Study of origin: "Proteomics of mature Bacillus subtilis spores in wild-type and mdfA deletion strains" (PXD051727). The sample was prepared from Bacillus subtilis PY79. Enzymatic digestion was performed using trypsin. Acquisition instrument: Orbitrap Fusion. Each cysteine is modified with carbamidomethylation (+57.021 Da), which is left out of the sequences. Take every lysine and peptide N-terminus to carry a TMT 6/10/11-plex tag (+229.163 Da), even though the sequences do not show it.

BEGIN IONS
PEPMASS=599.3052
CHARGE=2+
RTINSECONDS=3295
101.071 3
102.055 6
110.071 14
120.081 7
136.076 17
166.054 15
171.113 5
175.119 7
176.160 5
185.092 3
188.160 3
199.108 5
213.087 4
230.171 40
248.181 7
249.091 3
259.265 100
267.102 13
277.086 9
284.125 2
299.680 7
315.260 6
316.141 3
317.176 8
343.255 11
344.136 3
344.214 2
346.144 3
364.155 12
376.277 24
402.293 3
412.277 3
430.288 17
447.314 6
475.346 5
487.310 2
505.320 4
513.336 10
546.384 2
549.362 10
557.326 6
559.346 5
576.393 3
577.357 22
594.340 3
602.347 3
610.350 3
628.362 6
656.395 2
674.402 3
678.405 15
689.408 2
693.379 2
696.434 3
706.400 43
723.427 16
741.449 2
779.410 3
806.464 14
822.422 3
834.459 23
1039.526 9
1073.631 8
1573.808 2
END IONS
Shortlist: {"LSFEQPTM[Oxidation]": 0.99}
Mods: oxidation on M8 | Calculated monoisotopic mass: 1196.5950 Da | Precursor error: +0.7 ppm | Bonds covered: 7 of 7 | Organism: Bacillus subtilis | Precursor neutral mass: 1196.596 Da | Residues whose order the peaks leave open: none
Labelled peaks: 166.05 y(1)+, 267.10 y(2)+, 364.16 y(3)+, 343.26 b(1)+, 430.29 b(2)+, 577.36 b(3)+, 706.40 b(4)+, 834.46 b(5)+, 249.09 y(2)-H2O+, 346.14 y(3)-H2O+, 412.28 b(2)-H2O+, 559.35 b(3)-H2O+, 315.26 a(1)+, 402.29 a(2)+, 549.36 a(3)+, 678.41 a(4)+, 806.46 a(5)+, 101.07 Imm-Q, 102.06 Imm-E, 120.08 Imm-F, 230.17 intact tag